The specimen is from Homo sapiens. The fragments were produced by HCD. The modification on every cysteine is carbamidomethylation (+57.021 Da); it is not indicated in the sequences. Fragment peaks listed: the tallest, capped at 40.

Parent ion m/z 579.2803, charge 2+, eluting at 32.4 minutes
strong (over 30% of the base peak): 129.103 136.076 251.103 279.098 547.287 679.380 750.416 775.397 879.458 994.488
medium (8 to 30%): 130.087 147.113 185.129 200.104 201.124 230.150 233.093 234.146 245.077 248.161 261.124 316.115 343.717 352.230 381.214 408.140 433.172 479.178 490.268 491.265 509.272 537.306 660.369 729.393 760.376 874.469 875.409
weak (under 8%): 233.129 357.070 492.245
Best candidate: YDEAVAQFSK
Confidence: confident, 99%
Chemical formula: C52H76N12O18
Monoisotopic mass: 1156.5401 Da
Matched intensity: 62%
From protein: Nuclear autoantigenic sperm protein (NASP, P49321)
Precursor neutral mass: 1156.546 Da
Order not fixed by the main ion series: V5-A6
Peak assignments:
imm Y 136.08
b2 279.10
y6 679.38
y8 879.46
a2 251.10
y7 750.42
y1-H2O 129.10
y9 994.49
y3 381.21
b3 408.14
int(DE) 245.08
y4 509.27
int(DEA) 316.12
y2 234.15
int(AQ) 200.10
b4 479.18
y4-H2O 491.27
y1 147.11
y1-NH3 130.09
y4-NH3 492.25